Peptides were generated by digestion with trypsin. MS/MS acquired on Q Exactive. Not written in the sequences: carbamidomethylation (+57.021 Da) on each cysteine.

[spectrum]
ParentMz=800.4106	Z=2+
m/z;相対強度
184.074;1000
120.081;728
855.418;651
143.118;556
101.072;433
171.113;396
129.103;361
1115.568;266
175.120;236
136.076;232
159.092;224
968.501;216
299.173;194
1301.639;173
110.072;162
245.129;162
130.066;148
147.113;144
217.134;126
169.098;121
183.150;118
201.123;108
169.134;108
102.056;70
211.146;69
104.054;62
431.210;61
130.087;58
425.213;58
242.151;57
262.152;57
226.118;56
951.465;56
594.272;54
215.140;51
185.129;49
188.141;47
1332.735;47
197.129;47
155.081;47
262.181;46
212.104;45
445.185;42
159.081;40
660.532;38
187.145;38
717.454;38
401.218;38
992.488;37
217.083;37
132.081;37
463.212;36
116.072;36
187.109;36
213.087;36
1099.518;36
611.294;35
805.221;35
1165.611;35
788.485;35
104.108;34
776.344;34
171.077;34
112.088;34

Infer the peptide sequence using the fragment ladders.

The precursor m/z of 800.4106 at charge 2+ translates to a neutral mass of 1598.807 Da.

y-ion series, C-terminus onward, starting at 19.018 (water plus a proton):
y1 175.120: +156.102 = R
y2 262.152: +87.032 = S
y3 425.213: +163.061 = Y
y4 611.294: +186.081 = W
y6 855.418: +244.124 = possibly F + P, or L/I + M (order not shown)
y7 968.501: +113.083 = L/I
y8 1115.568: +147.067 = F
y9 1301.639: +186.071 = W
What is left from the last y ion to MH+: 298.17 = a gap (residues unknown)

b series, read from the N-terminus, beginning at a proton (1.007):
b2 171.113: +170.106 = possibly A + V, or G + L/I (order not shown)
b3 299.173: +128.060 = Q

Partial sequence: [170.106 Da]QWFL[244.124 Da]WYSR. Any L could be I.

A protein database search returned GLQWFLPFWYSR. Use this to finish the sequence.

GL accounts for the 170.106 gap (calc. 170.106).
PF accounts for the 244.124 gap (calc. 244.121).
The peptide's calculated mass is 1598.803 Da.

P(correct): 0.99
Peaks accounted for: 175.120 (y1+ +R), 262.152 (y2+ +S), 425.213 (y3+ +Y), 611.294 (y4+ +W), 855.418 (y6+ +PF), 968.501 (y7+ +L), 1115.568 (y8+ +F), 1301.639 (y9+ +W), 171.113 (b2+ +GL), 299.173 (b3+ +Q), 245.129 (y2-NH3+), 594.272 (y4-NH3+), 951.465 (y7-NH3+), 143.118 (a2+), 183.150 (internal LP-CO), 211.146 (internal LP), 242.151 (internal LQ), 431.210 (internal PFW), 101.072 (Imm-Q), 112.088 (Imm-R-NH3), 120.081 (Imm-F), 136.076 (Imm-Y), 159.092 (Imm-W)